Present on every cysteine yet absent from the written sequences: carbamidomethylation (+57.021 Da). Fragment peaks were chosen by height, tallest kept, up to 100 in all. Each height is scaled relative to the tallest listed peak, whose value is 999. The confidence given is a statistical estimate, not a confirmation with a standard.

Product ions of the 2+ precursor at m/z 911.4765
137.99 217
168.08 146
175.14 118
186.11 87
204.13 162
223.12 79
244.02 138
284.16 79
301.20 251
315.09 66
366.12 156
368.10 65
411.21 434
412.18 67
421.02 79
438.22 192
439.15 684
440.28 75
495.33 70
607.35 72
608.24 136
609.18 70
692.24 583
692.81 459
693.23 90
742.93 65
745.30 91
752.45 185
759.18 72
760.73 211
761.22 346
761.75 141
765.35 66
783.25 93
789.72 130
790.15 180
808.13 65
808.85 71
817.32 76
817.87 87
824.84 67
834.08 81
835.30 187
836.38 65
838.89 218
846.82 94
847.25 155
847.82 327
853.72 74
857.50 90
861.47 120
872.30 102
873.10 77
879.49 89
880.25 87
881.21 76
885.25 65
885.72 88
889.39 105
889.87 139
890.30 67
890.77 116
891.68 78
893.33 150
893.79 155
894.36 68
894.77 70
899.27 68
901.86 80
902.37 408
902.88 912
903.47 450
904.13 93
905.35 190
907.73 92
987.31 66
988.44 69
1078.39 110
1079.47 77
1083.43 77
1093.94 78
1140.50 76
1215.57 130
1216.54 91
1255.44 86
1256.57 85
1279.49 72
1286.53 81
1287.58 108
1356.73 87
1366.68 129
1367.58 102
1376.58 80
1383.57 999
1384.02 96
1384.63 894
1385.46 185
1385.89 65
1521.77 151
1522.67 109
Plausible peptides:
1. TSLHPAHQDRLQHGPK - secure
Modifications: none | Chemical formula: C78H124N28O23 | Precursor error: -0.5 ppm | Matched intensity: 38% | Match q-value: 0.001 | Taxon: Homo sapiens | Neutral mass: 1820.938 Da | Specificity: one end was not made by the enzyme
Interpreted peaks:
mz,ion
244.02,y2+
301.20,y3+
438.22,y4+
835.30,y7+
1078.39,y9+
1215.57,y10+
608.24,y10++
1286.53,y11+
1383.57,y12+
692.24,y12++
760.73,y13++
439.15,b4+
607.35,b6+
872.30,b8+
987.31,b9+
1521.77,b13+
411.21,a4+
1366.68,b12-H2O+ or y12-NH3+
902.88,parent-H2O++
440.28,b4+ M+1
836.38,y7+ M+1
1079.47,y9+ M+1
1216.54,y10+ M+1
1522.67,b13+ M+1

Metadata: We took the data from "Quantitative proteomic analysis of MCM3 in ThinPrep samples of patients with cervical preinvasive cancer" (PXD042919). The origin of the sample is Homo sapiens. Conditions of this sample: material: cervical cytology cells (ThinPrep liquid-based sample); method: Orbitrap Fusion Lumos, DDA. Cleavage enzyme: trypsin. MS2 resolution: low (0.5 m/z tolerance).